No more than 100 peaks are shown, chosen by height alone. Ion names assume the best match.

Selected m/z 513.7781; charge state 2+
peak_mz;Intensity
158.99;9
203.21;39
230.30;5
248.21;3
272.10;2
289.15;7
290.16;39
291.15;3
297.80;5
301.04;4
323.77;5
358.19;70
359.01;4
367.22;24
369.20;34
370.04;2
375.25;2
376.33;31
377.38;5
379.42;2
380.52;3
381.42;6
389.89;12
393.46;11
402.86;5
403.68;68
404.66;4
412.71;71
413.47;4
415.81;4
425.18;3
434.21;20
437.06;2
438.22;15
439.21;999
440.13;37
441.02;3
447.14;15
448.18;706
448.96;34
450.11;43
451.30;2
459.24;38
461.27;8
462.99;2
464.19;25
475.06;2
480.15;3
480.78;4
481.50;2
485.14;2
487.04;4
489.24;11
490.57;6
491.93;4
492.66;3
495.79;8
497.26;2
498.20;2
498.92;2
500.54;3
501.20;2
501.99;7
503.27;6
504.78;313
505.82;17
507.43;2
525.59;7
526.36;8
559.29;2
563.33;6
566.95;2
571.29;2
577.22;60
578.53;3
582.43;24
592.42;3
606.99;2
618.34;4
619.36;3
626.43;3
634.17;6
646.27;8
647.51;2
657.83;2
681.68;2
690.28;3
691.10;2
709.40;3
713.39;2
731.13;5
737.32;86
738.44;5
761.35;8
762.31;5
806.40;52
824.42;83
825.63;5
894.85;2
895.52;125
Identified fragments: {"203.21": "y2", "290.16": "y3", "450.11": "y4", "451.30": "y4 isotope", "464.19": "b2", "504.78": "precursor-H2O++", "577.22": "b3", "737.32": "b4", "738.44": "b4 isotope", "806.40": "b5-H2O", "824.42": "b5", "895.52": "b6"}
Top hit: (+229.16)-YALC(+57.02)SAL 99%
PTMs: a TMT 6/10/11-plex tag on the N-terminus and carbamidomethylation on C4 | Precursor mass error: -0.2 ppm | Taxon: Paratrimastix pyriformis | Observed mass: 1025.542 Da | Stretches of unproven order: Y1-A2

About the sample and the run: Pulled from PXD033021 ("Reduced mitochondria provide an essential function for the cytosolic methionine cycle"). The sample derives from Paratrimastix pyriformis. Sample conditions: material: cells; tmt channels: differential centrifugation subcellular fractions (LOPIT). Protease for the digest: trypsin. Tandem mass spectra were obtained on Orbitrap Fusion by means of CID fragmentation. Fragments were measured at unit resolution, so match them within 0.5 m/z.